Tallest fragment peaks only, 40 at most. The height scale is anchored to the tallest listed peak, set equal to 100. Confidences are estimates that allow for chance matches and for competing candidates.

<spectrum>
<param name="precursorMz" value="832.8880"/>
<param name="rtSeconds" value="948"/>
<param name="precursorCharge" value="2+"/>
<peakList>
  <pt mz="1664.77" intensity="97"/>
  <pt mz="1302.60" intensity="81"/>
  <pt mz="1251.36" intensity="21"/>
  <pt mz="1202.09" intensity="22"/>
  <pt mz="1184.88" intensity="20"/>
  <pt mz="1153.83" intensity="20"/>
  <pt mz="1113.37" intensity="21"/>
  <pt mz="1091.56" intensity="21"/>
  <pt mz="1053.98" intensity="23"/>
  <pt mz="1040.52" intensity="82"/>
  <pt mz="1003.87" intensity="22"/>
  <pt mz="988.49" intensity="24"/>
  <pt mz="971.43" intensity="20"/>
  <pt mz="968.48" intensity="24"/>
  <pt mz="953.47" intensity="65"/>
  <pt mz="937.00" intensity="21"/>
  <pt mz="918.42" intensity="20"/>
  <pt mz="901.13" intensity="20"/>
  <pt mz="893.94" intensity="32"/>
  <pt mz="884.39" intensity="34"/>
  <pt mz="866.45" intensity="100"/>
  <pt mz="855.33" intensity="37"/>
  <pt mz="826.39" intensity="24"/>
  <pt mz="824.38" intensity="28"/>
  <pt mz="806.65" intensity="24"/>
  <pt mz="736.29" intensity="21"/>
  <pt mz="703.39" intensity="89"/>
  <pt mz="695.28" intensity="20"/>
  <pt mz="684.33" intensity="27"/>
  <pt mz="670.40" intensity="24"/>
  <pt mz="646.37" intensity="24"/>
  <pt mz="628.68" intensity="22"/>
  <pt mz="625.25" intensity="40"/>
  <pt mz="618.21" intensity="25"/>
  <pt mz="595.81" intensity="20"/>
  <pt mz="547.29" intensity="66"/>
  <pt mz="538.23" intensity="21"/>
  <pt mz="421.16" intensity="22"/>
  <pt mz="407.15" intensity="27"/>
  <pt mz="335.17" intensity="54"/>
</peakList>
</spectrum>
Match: ASGFDFSSYGVSWVR (0.99)
Elemental formula: C77H105N19O23
Precursor mass error: -1.0 ppm
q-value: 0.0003
Neutral mass: 1663.761 Da
Fragment assignments:
866.45 → y7
1664.77 → precursor
703.39 → y6
1040.52 → y9
1302.60 → y11
547.29 → y4
953.47 → y8
824.38 → precursor-NH3 2+
407.15 → internal-SGFD
646.37 → y5

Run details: Proteins were proteolysed with trypsin.